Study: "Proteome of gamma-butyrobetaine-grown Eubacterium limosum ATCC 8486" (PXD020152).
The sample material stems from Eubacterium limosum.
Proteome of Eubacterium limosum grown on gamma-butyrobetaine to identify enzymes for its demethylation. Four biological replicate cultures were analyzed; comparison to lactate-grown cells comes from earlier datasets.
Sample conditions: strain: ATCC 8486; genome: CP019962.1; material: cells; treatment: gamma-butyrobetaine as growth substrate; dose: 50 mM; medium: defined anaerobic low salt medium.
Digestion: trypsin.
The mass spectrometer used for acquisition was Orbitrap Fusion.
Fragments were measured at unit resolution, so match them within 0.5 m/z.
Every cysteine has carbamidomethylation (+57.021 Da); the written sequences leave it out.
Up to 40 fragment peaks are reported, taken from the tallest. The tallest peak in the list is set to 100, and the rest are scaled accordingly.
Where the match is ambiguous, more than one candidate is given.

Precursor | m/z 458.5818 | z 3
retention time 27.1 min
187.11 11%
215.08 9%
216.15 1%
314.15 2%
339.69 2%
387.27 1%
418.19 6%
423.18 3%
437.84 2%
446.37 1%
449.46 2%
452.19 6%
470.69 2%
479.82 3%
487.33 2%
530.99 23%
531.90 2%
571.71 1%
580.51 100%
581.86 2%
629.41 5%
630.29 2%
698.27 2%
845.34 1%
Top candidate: DVVSVIEVDKDR
P(correct): 99%
Not ruled out: none close
Chemical formula: C58H100N16O22
Monoisotopic mass: 1372.7198 Da
Explained intensity: 81%
Cleavages seen: 4 of 11
Neutral mass: 1372.724 Da
Annotation: 418.19 -> y3+, 437.84 -> y7++, 530.99 -> y9++, 580.51 -> y10++, 215.08 -> b2+, 314.15 -> b3+, 187.11 -> a2+